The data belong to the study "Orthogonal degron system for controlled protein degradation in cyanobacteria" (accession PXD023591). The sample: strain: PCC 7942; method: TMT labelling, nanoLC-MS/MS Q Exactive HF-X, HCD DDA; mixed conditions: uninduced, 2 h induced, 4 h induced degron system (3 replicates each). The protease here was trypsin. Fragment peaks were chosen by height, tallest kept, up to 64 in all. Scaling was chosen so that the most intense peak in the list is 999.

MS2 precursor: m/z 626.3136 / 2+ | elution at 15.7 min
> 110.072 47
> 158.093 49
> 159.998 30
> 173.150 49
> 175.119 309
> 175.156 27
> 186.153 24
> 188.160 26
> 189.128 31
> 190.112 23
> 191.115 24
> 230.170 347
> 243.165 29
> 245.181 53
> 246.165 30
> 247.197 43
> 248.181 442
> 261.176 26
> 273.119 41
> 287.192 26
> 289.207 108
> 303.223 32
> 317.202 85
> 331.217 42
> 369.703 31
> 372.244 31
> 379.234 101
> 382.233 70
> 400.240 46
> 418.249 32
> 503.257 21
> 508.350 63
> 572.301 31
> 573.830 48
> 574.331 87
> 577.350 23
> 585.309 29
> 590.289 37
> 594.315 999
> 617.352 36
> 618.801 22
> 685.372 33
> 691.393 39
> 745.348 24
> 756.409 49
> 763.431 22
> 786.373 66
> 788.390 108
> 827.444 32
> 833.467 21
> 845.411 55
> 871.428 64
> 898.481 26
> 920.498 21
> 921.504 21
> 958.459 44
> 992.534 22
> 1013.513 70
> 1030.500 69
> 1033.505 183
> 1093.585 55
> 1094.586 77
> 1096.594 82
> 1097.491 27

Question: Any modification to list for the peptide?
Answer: Yes, the peptide is modified: a TMT 6/10/11-plex tag on the N-terminus and oxidation on M2.

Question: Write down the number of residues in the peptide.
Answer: Residue count: 10.

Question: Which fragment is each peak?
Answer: 175.119 (y1), 503.257 (y5), 590.289 (y6), 788.390 (y8), 317.202 (b1), 158.093 (y1-NH3), 273.119 (y2-NH3), 871.428 (y9-CH4SO), 400.240 (b2-CH4SO), 685.372 (b5-CH4SO), 756.409 (b6-CH4SO), 827.444 (b7-CH4SO), 898.481 (b8-CH4SO), 1013.513 (b9-CH4SO), 289.207 (a1), 594.315 (p-CH4SO^2), 230.170 (intact tag)

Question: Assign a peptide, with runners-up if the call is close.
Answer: [TMT6plex]-SM[Oxidation]PTSAAADR
Estimated confidence: 0.99
Competing matches: nothing close

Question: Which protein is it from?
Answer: phosphoglucomutase (alpha-D-glucose-1,6-bisphosphate-dependent) (Synpcc7942_0156, Q31RY1), residues 321 to 330.

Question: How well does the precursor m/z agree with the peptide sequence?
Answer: The calculated m/z is 626.3137, so the error is -0.1 ppm.